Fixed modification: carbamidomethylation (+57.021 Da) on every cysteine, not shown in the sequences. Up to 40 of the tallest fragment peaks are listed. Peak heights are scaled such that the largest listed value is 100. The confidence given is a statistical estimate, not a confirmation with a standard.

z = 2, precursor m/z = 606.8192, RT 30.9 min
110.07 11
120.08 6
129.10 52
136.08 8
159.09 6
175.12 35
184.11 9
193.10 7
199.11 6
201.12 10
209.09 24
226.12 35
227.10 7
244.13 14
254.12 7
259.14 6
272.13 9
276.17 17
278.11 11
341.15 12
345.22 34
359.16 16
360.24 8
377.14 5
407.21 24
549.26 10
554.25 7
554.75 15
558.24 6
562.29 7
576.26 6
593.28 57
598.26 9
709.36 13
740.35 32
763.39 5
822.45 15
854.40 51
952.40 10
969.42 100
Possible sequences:
1) GYGIIFSN[Deamidated]GKR [95%]
Mods: deamidation on N8; Elemental formula: C55H85N15O16; Calculated mass: 1211.6299 Da; Precursor error: -5.0 ppm; Intensity explained: 15%; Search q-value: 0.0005; Precursor neutral mass: 1211.624 Da
Labelled peaks: y1 175.12; y3 360.24; y5 562.29; y6 709.36; y7 822.45; b3 278.11; a2 193.10; imm. F 120.08; imm. Y 136.08

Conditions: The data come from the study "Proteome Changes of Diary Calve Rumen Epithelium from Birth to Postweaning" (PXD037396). This sample is of Bos taurus origin. Proteolysis was carried out with trypsin. Instrument used: Q Exactive HF. Fragmentation used: HCD.